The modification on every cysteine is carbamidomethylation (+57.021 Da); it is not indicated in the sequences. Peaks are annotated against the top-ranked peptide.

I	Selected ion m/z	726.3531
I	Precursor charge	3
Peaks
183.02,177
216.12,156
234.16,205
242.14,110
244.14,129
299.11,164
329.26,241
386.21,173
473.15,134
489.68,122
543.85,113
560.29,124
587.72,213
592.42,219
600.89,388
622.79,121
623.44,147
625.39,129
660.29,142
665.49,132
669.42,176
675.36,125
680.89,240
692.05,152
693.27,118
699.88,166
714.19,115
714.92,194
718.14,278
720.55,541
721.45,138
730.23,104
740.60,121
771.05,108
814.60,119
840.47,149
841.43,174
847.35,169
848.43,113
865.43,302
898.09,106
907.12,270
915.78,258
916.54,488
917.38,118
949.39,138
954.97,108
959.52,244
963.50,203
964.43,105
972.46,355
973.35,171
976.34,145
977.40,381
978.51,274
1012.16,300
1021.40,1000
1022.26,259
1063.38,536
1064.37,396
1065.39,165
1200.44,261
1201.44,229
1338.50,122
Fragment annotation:
y2 +SK[Label:13C(6)15N(2)]	242.14
y3 +G	299.11
y4 +S	386.21
y5 +S	473.15
y6 +S	560.29
y8 +GT	718.14
y9 +E	847.35
y10 +E	976.34
y11 +S	1063.38
y12 +H	1200.44
y12²⁺	600.89
y13²⁺ +H	669.42
y17²⁺	865.43
y18²⁺ +T	915.78
y19²⁺ +L	972.46
y20²⁺ +P	1021.40
b2 +K[Label:13C(6)15N(2)]P	234.16
b8	840.47
b9 +H	977.40
b13²⁺	730.23
b20²⁺	1012.16
b9-H2O or b19-H2O²⁺	959.52
parent-H2O³⁺	720.55
y9 M+1	848.43
b9 M+1	978.51
y11 M+1	1064.37
First choice: K[Label:13C(6)15N(2)]PLTTSGFHHSEEGTSSSGSK[Label:13C(6)15N(2)] (prob. 0.99)
Modifications: a heavy SILAC label on K1 and a heavy SILAC label on K21; Chemical formula: C78[13C]12H141N23[15N]4O35; Calculated monoisotopic mass: 2176.0367 Da; Error: +0.3 ppm; Matched intensity: 54%; Cleavages seen: 16 of 20; Order taken from the database: T5-F8, G14-T15

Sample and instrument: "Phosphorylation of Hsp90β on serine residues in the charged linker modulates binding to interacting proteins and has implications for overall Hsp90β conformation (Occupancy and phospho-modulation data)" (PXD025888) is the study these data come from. Sample source (organism): Homo sapiens. For these measurements the instrument was Orbitrap Fusion. MS2 resolution: low (0.5 m/z tolerance).